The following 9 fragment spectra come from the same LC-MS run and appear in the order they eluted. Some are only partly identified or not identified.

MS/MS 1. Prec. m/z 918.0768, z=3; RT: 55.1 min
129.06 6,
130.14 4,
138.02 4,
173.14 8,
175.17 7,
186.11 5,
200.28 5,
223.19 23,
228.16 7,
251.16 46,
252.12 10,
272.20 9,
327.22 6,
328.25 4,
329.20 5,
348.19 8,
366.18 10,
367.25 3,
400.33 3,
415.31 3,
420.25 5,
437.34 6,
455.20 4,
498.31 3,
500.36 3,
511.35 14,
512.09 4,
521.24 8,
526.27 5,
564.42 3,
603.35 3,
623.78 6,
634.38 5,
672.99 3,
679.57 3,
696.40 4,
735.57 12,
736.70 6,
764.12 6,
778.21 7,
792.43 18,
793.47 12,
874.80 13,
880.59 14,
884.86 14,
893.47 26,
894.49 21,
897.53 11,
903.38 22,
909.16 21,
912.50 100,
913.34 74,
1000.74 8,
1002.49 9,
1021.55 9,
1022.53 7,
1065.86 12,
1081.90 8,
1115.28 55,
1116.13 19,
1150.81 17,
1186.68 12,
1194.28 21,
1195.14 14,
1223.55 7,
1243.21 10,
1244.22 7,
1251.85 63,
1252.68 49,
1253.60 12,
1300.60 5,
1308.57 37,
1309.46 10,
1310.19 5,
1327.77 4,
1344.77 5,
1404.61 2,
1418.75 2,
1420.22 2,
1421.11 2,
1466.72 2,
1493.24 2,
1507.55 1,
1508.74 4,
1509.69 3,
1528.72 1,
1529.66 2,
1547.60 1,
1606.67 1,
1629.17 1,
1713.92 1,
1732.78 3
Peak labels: y1+ +R 175.17; y3+ +MN 420.25; y4+ +T 521.24; y5+ +L 634.38; y6+ +T 735.57; y7+ +G 792.43; y8+ +T 893.47; y9+ +K 1021.55; y9++ 511.35; y11++ +SD[Dehydrated] 603.35; y12+ +C 1308.57; y23++ 1194.28; y24++ +D 1251.85; b2+ +HL 251.16; b3+ +D 366.18; b4+ +A 437.34; b15+ 1547.60; y2-NH3+ 272.20; b3-H2O+ 348.19; b15-H2O+ 1529.66; b24-H2O++ 1223.55; a2+ 223.19; precursor-H2O+++ 912.50; b3+ isotope 367.25; y6+ isotope 736.70; y7+ isotope 793.47; y12+ isotope 1309.46
Best hit: HLDACETM[Oxidation]GNATAICSD[Dehydrated]KTGTLTMNR (prob. 0.50); or HLDACETM[Oxidation]GNATAICS[Dehydrated]DKTGTLTMNR (prob. 0.25); or HLDACE[Dehydrated]TM[Oxidation]GNATAICSDKTGTLTMNR (prob. 0.05)
Measured neutral mass: 2751.209 Da

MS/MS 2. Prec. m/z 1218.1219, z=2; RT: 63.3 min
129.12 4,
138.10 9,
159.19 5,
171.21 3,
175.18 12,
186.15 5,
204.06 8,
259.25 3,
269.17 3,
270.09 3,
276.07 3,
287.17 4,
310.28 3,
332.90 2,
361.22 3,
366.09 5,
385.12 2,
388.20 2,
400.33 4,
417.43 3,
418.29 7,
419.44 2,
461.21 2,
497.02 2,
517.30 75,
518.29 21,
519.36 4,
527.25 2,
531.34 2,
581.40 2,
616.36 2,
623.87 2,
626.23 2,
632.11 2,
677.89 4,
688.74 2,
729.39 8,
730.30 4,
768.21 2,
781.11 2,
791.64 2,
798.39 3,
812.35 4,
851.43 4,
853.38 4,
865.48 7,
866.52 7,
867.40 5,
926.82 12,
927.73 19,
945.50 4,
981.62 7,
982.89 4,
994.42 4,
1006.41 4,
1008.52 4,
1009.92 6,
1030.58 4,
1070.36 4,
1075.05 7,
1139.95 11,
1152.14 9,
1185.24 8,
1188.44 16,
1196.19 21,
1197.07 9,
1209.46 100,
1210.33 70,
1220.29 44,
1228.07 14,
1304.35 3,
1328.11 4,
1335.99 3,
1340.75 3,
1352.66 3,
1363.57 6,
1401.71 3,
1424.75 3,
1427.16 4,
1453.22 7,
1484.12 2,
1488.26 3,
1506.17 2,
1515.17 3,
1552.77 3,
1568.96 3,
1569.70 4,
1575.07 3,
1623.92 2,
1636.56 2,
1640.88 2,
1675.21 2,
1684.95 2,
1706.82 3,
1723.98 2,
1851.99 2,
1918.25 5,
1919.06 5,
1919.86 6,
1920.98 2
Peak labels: y1+ +R 175.18; y2+ +T 276.07; y5+ +VAA 517.30; y7+ +PD 729.39; b2+ +NA 186.15; b3+ +T 287.17; b5+ +ML 531.34; y16-NH3+ 1723.98; b3-H2O+ 269.17; b3-NH3+ 270.09; precursor-NH3++ 1209.46; y5+ isotope 518.29; y7+ isotope 730.30
Best hit: NATMLYTASQAFLRHPDVAATR via the M+1 peak (prob. 0.95)
Calculated mass: 2433.2223 Da
Explained intensity: 32%
Cleavages seen: 7 of 21
Measured neutral mass: 2434.229 Da (M+1 peak)

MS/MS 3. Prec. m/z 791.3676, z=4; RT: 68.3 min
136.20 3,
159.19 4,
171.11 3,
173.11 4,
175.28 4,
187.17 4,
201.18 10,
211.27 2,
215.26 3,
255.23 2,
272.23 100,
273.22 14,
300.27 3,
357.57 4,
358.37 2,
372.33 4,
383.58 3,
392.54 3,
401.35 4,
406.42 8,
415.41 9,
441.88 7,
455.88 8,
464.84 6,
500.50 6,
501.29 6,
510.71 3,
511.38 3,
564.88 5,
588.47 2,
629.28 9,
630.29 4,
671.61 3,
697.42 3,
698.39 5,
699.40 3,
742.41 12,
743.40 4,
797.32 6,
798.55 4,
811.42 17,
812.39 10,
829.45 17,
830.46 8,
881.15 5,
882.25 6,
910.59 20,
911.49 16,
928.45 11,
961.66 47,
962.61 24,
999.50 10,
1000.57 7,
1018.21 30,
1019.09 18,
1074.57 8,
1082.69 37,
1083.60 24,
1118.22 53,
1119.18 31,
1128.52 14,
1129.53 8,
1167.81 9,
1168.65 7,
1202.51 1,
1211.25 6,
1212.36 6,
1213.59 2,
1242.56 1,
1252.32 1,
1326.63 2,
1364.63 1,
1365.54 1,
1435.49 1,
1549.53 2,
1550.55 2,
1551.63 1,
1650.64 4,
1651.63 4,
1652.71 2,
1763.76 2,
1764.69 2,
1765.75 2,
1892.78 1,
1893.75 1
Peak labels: y2+ +PR 272.23; y17++ 961.66; y18++ +I 1018.21; y19++ +E 1082.69; y20++ +A 1118.22; y21++ +V 1167.81; y22++ +S 1211.25; b3+ +AYH 372.33; b5+ +EQ 629.28; b6+ +L 742.41; b7+ +S 829.45; b7++ 415.41; b8+ +V 928.45; b8++ 464.84; b9+ +A 999.50; b9++ 500.50; b10+ +E 1128.52; b10++ 564.88; b7-H2O+ 811.42; b7-H2O++ 406.42; b8-H2O+ or y16++ 910.59; Imm-Y 136.20; b5+ isotope 630.29; b6+ isotope 743.40; b7+ isotope 830.46; b9+ isotope 1000.57; b10+ isotope 1129.53
Best hit: AYHEQLSVAEITNACFEPANQM[Oxidation]VKCD[Dehydrated]PR (prob. 0.70); or AYHEQLSVAEITNACFE[Dehydrated]PANQM[Oxidation]VKCDPR (prob. 0.05)
Measured neutral mass: 3161.441 Da

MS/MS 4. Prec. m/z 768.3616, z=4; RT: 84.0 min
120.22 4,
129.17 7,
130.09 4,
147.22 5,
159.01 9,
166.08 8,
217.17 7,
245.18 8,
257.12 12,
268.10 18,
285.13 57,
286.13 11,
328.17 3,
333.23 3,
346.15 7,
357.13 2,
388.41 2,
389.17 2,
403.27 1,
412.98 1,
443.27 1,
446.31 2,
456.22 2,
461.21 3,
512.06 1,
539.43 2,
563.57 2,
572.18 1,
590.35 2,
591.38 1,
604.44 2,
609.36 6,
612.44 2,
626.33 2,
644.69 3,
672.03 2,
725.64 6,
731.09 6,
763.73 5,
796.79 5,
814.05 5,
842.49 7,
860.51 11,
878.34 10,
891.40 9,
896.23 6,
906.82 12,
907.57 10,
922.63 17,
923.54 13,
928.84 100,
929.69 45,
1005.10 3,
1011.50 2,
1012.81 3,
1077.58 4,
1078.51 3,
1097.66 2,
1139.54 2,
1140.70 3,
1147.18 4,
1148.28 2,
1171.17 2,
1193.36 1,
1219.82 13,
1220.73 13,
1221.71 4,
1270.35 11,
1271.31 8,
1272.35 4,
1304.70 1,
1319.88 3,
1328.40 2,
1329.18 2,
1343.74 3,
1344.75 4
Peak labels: y1+ +K 147.22; y3+ +GE 333.23; y4+ +K 461.21; y5+ +E 590.35; y7+ +DW 891.40; y7++ 446.31; y8+ +W 1077.58; y21++ 1220.73; y23++ +FT 1344.75; b2+ +FH 285.13; y1-H2O+ 129.17; b2-NH3+ 268.10; a2+ 257.12; Imm-W 159.01; y8+ isotope 1078.51
Best hit: FHPFTPCIAVADKDSICFWDWEKGEK via the M+1 peak (prob. 0.99)
Calculated mass: 3068.4201 Da
Explained intensity: 26%
Cleavages seen: 9 of 25
Measured neutral mass: 3069.417 Da (M+1 peak)

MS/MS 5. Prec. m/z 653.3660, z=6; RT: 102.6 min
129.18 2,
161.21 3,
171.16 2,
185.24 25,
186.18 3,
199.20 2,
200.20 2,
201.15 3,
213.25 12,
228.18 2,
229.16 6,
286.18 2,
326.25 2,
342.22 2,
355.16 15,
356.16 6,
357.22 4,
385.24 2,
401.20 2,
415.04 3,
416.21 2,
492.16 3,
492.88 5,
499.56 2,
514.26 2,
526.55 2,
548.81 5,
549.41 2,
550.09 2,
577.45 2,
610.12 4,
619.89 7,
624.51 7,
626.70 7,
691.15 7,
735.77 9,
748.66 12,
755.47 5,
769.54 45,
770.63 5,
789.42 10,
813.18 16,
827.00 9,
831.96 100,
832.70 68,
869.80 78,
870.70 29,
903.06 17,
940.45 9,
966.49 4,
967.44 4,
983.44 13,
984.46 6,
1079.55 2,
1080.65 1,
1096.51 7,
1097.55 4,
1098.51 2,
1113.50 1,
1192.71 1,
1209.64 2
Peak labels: y12++ 691.15; y13++ +D 748.66; y19+++ 735.77; y20+++ +T 769.54; y21+++ +M 813.18; y22+++ +G 831.96; y23+++ +I 869.80; y25+++ +LV 940.45; b3+ +IDG 286.18; b4+ +V 385.24; b5+ +E 514.26; b7+ +QL 755.47; b9+ +NN 983.44; b10+ +I 1096.51; b11+ +L 1209.64; y1-H2O+ 129.18; y2-H2O+ 228.18; b9-NH3+ 966.49; b10-NH3+ 1079.55; a2+ 201.15; b9+ isotope 984.46; b10-NH3+ isotope 1080.65; b10+ isotope 1097.55
Best hit: IDGVEQLNNILVIGMTNRPDLIDEALLRPGRLEVK via the M+1 peak (prob. 0.95)
Calculated mass: 3913.1459 Da
Explained intensity: 54%
Cleavages seen: 14 of 34
Measured neutral mass: 3914.152 Da (M+1 peak)

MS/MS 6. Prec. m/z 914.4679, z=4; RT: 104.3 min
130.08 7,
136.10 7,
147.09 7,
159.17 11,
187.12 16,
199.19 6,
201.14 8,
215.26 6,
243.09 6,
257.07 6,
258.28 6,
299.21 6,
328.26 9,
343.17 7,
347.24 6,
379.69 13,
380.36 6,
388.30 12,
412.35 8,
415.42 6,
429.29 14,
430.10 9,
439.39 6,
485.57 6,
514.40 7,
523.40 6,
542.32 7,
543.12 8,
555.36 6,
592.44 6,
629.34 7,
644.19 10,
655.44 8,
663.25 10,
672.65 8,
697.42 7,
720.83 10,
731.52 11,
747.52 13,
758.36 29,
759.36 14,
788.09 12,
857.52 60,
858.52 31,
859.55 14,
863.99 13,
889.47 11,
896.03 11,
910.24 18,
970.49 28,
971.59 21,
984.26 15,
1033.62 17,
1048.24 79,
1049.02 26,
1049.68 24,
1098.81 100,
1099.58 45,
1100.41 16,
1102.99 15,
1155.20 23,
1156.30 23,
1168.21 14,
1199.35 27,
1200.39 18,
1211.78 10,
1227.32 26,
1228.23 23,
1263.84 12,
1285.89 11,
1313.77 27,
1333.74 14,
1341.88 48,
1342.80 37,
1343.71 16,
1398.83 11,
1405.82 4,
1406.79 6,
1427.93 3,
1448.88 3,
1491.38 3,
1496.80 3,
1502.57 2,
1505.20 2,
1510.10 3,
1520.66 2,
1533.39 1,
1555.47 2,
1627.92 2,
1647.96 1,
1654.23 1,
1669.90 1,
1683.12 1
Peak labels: y1+ +K 147.09; y3+ +LQ 388.30; y9++ 523.40; y16++ 984.26; y18++ +GA 1048.24; y19++ +T 1098.81; y20++ +L 1155.20; y22++ +GS 1227.32; y25++ +GGD 1341.88; b5+ 542.32; b6+ +L 655.44; b6++ 328.26; b7+ +C 758.36; b7++ 379.69; b8+ +V 857.52; b8++ 429.29; b9+ +I 970.49; b14++ 672.65; b22++ 1102.99; y1-NH3+ 130.08; y2-H2O+ 257.07; a3+ 299.21; Imm-W 159.17; b7+ isotope 759.36; b8+ isotope 858.52; b9+ isotope 971.59
Best hit: RGITNLCVIGGDGSLTGADTFRSEWSDLLNDLQK via the M+3 peak (prob. 0.50); or RGITNLCVIGGDGSLTGADTFRSEWSDLLN[Deamidated]DLQK via the M+2 peak (prob. 0.40)
Measured neutral mass: 3653.842 Da (M+3 peak)

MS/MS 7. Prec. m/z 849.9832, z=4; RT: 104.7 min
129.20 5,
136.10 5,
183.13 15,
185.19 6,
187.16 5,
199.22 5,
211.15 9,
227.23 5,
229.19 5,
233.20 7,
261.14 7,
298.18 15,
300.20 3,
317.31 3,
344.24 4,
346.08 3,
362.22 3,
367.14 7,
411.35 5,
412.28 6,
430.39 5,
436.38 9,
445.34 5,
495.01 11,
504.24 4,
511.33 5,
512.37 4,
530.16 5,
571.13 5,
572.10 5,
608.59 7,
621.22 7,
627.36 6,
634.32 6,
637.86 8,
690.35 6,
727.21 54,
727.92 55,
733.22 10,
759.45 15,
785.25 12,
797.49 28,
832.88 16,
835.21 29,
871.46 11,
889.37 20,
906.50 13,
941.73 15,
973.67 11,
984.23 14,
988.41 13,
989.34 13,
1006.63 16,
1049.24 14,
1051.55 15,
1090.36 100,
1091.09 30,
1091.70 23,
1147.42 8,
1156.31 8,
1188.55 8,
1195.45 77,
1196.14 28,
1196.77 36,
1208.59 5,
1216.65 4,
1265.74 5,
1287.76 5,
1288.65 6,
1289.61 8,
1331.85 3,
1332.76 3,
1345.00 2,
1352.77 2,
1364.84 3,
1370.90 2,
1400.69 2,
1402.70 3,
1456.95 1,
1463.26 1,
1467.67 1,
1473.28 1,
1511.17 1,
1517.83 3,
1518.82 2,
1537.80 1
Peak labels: y3+ +LGK 317.31; y4+ +L 430.39; y14++ 727.92; y16++ +TI 835.21; y21++ 1090.36; y21+++ 727.21; y23++ +PL 1195.45; y23+++ 797.49; y26++ +SSV 1331.85; b2+ +IF 261.14; b3+ +T 362.22; b6+ +ASN 634.32; b7+ +V 733.22; b12+ 1216.65; y2-NH3+ 187.16; y3-NH3+ 300.20; y4-H2O+ 412.28; y5-H2O+ 511.33; y12-NH3+ 1265.74; b3-H2O+ 344.24; b9-H2O+ 889.37; b26-H2O++ 1332.76; a2+ 233.20; y9+ or y18++ 941.73; y29+++ or b10-H2O+ 988.41
Best hit: IFTASNVSSVPLPAENVTITAGQRIDLAVLLGK via the M+2 peak (prob. 0.85)
Calculated mass: 3393.8872 Da
Explained intensity: 48%
Cleavages seen: 10 of 32
Measured neutral mass: 3395.904 Da (M+2 peak)

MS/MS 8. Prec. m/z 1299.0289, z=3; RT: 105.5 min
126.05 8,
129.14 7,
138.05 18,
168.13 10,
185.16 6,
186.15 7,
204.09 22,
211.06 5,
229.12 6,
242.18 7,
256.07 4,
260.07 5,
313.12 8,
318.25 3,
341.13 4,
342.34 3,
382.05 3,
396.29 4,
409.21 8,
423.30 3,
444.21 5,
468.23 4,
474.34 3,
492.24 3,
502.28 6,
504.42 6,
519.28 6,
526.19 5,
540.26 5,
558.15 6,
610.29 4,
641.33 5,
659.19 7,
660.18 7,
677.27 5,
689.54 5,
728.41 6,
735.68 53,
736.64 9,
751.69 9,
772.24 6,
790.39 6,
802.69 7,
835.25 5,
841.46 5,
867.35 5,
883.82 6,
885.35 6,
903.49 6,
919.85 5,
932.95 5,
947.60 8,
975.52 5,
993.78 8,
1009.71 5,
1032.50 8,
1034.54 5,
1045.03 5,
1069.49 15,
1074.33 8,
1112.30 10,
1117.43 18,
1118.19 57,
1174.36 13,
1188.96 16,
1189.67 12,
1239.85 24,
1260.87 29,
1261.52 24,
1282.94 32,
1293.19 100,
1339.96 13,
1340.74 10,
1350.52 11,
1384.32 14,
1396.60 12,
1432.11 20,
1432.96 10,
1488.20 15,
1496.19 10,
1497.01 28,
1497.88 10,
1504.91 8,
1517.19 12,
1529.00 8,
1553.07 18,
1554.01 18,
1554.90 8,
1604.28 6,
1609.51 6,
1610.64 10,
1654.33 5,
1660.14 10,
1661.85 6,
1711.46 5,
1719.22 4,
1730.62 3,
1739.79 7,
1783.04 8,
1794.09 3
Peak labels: y3+ +VYK 409.21; y8+ 975.52; y12++ 735.68; y15+ +PTD 1783.04; y18++ +PTR 1069.49; y19++ +P 1117.43; y20++ +L 1174.36; y23++ +DCI 1339.96; y24++ +L 1396.60; y25++ +A 1432.11; y26++ +E 1496.19; y27++ +L 1553.07; y28++ +L 1609.51; y29++ +T 1660.14; y32+++ +SGT 1188.96; b3+ +DGS 260.07; b8+ 677.27; b9+ +L 790.39; b10+ +L 903.49; b11+ +E 1032.50; b29++ 1517.19; y1-H2O+ 129.14; b4-H2O+ 313.12; b7-H2O+ 558.15; b8-H2O+ 659.19; b10-H2O+ 885.35
Best hit: DGSASGTTLLEALDCILPPTRPTDKPLRLPLQDVYK via the M+1 peak (prob. 0.70); or DGSASGTTLLEALDCILPPTRPTDKPLRLPLQ[Deamidated]DVYK (prob. 0.10)
Measured neutral mass: 3894.065 Da (M+1 peak)

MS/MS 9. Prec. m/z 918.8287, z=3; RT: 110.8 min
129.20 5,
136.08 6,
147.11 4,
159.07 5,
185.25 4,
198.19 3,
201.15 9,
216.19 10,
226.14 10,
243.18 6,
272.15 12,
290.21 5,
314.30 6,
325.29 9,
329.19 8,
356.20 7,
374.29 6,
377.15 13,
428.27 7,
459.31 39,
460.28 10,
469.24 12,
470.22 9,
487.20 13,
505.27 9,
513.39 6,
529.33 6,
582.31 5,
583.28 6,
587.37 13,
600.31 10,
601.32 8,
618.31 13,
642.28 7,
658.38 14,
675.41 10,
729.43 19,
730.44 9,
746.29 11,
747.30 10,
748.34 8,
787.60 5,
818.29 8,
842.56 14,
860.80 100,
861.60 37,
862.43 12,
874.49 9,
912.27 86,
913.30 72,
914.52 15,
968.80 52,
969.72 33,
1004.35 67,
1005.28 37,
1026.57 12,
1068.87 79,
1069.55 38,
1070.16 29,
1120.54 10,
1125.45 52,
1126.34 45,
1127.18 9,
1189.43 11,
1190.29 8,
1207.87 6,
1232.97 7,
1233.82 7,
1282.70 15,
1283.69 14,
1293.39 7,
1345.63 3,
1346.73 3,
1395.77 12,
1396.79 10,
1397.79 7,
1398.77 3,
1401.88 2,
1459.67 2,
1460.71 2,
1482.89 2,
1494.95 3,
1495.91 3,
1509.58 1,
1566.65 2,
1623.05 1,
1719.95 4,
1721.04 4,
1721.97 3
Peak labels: y1+ +K 147.11; y4+ +PQS 459.31; y5+ +K 587.37; y6+ +A 658.38; y7+ +A 729.43; y8+ +L 842.56; y10+ +LA 1026.57; y13+ +NAA 1282.70; y13+++ 428.27; y14+ +I 1395.77; y15+ +V 1494.95; y16+ +Q 1623.05; y17+ +P 1719.95; y17++ 860.80; y18++ +C 912.27; y19++ +L 968.80; y20++ +A 1004.35; y21++ +E 1068.87; y22++ +L 1125.45; y23++ +Q 1189.43; y24++ +S 1232.97; b3+ +MSA 290.21; b4+ +S 377.15; b5+ +Q 505.27; b6+ +L 618.31; b8+ +EA 818.29; y1-H2O+ 129.20; y2-H2O+ 216.19; b2-H2O+ 201.15; b3-H2O+ 272.15; b5-H2O+ 487.20; b6-H2O+ 600.31; y4+ isotope 460.28; y7+ isotope 730.44; y13+ isotope 1283.69; y14+ isotope 1396.79; y15+ isotope 1495.91; y17+ isotope 1721.04
Best hit: MSASQLEALCPQVINAALALAAKPQSK via the M+1 peak (prob. 0.95)
Calculated mass: 2752.4616 Da
Explained intensity: 57%
Cleavages seen: 19 of 26
Measured neutral mass: 2753.464 Da (M+1 peak)

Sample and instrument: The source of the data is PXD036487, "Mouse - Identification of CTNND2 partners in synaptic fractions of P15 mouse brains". The biological source of the sample is Mus musculus. The sample: strain: Swiss; material: brain synaptic membrane fraction; time: postnatal day 15. The digest was prepared with trypsin. For these measurements the instrument was Orbitrap Fusion and fragmentation was done by HCD. Expect fragment mass errors of up to 0.5 m/z.